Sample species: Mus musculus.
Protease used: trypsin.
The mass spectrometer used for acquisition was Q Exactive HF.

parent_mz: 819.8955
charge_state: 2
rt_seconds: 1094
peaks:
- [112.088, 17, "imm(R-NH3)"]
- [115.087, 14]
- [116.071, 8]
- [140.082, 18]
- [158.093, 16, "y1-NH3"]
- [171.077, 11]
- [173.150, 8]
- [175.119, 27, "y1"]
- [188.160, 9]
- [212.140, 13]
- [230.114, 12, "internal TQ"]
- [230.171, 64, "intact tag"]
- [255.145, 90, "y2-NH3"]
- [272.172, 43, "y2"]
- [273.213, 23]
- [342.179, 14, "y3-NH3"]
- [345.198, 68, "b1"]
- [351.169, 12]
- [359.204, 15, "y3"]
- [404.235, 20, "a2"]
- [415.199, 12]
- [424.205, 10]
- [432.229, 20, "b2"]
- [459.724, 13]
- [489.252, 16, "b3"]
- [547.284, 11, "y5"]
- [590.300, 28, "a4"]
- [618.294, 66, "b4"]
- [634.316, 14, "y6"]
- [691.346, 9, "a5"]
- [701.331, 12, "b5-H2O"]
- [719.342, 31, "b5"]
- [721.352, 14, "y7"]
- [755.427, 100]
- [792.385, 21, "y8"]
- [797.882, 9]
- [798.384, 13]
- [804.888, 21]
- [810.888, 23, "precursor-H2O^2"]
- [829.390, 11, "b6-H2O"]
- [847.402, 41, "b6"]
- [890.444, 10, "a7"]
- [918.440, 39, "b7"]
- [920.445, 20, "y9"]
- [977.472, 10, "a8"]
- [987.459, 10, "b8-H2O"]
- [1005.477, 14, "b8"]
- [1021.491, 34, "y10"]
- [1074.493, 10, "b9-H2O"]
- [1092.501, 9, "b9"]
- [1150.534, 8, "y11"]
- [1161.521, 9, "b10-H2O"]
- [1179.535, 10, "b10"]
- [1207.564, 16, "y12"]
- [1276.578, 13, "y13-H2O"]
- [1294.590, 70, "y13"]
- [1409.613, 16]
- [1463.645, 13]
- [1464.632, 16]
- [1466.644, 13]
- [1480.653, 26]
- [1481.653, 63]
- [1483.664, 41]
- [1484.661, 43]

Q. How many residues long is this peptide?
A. Its length is 14 residues.

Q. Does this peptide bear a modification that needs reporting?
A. Yes, the following: a TMT 6/10/11-plex tag on the N-terminus.

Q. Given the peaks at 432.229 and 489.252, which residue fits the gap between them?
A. The match is glycine (G): gap 57.023, residue mass 57.021.

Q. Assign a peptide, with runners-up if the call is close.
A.
1. (tmt)-DSGETQASSSTSPR (prob. 99%)

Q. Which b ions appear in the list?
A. b1, b2, b3, b4, b5, b6, b7, b8, b9 and b10.

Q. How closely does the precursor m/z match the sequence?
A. The expected m/z is 819.8921, making the error +4.2 ppm.

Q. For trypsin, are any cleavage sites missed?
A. None.